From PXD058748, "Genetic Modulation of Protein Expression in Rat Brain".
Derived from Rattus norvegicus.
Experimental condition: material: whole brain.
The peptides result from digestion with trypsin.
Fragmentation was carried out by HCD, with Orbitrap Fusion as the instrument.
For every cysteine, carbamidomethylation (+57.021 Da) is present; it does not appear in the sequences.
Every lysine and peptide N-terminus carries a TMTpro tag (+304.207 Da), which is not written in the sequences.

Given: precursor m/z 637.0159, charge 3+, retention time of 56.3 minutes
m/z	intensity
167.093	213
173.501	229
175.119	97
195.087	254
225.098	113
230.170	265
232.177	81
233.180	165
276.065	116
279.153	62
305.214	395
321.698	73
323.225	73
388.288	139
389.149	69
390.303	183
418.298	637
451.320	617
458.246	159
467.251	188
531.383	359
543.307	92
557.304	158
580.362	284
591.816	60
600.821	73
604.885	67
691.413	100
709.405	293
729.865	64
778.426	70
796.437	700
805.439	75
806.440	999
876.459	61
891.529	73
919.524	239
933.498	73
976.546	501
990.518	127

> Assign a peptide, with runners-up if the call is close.
LLCDIGHSEEK
ID confidence: confident, 99%
Lower-ranked matches: none in contention

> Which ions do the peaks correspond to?
GH-CO internal: 167.093
GH internal: 195.087
HS internal: 225.098
CD internal: 276.065
intact tag: 305.214
LCD internal: 389.149
a1+: 390.303
b1+: 418.298
y1+: 451.320
y5-H2O++: 458.246
y5++: 467.251
b2+: 531.383
b7++: 557.304
y2+: 580.362
b8-H2O++: 591.816
b8++: 600.821
b3+: 691.413
y3+: 709.405
b10++: 729.865
y4-H2O+: 778.426
y4+: 796.437
b4+: 806.440
a5+: 891.529
b5+: 919.524
y5+: 933.498
b6+: 976.546
y6+: 990.518

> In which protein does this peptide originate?
RPTOR independent companion of MTOR, complex 2 (Rictor, A0A8I5ZNG4), residues 66 to 76; it is shared, with other genes numbering 1.